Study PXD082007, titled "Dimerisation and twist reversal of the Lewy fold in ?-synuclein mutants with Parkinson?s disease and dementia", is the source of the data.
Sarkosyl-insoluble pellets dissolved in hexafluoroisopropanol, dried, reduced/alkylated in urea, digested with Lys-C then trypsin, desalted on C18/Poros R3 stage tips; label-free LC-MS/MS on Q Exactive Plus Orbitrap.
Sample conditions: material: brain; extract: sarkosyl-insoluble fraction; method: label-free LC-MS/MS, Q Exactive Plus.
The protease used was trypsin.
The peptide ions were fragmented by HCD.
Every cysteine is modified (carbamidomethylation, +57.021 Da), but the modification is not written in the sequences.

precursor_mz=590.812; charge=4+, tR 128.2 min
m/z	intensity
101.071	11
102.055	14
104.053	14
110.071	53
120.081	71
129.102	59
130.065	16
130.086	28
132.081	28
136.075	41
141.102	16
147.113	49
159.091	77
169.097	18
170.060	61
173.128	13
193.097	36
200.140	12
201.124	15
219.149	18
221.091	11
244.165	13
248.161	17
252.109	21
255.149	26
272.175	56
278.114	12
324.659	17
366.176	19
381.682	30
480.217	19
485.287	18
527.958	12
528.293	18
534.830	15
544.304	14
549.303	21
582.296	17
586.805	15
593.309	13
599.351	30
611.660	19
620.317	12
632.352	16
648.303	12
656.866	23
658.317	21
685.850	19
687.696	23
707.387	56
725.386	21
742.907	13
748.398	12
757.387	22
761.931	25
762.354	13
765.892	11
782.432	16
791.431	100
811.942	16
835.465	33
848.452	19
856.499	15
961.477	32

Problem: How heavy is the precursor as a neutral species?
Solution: 2359.219 Da, from (m/z − 1.00728) × 4.

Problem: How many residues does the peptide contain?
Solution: 21 residues long.

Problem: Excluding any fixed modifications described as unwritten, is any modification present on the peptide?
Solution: Yes, the peptide bears deamidation on N10.

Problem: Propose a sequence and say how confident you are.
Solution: WIDIHNPATN(deam)EVIGRVPQATK
Match confidence: almost certain, 99%

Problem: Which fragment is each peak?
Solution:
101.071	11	Q immonium
102.055	14	E immonium
104.053	14	n/a
110.071	53	H immonium
120.081	71	n/a
129.102	59	y1-H2O
130.065	16	n/a
130.086	28	y1-NH3
132.081	28	n/a
136.075	41	n/a
141.102	16	int. PA-CO
147.113	49	y1
159.091	77	W immonium
169.097	18	int. PA
170.060	61	n/a
173.128	13	n/a
193.097	36	n/a
200.140	12	n/a
201.124	15	n/a
219.149	18	n/a
221.091	11	n/a
244.165	13	n/a
248.161	17	y2
252.109	21	int. HN
255.149	26	n/a
272.175	56	a2
278.114	12	n/a
324.659	17	n/a
366.176	19	int. DIH
381.682	30	b6-NH3++
480.217	19	int. DIHN
485.287	18	n/a
527.958	12	y15+++
528.293	18	y15+++ isotope
534.830	15	y10++
544.304	14	y5
549.303	21	n/a
582.296	17	n/a
586.805	15	n/a
593.309	13	n/a
599.351	30	y11++
611.660	19	y17+++
620.317	12	n/a
632.352	16	n/a
648.303	12	n/a
656.866	23	y12++
658.317	21	n/a
685.850	19	n/a
687.696	23	y19+++
707.387	56	y13++
725.386	21	y20+++
742.907	13	y14++
748.398	12	n/a
757.387	22	n/a
761.931	25	n/a
762.354	13	b6-NH3
765.892	11	n/a
782.432	16	y15-H2O++
791.431	100	y15++
811.942	16	n/a
835.465	33	n/a
848.452	19	y16++
856.499	15	y8
961.477	32	n/a

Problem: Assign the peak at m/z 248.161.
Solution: Ion y2 is the peak at m/z 248.161: the last 2 residues (TK), charge 1+.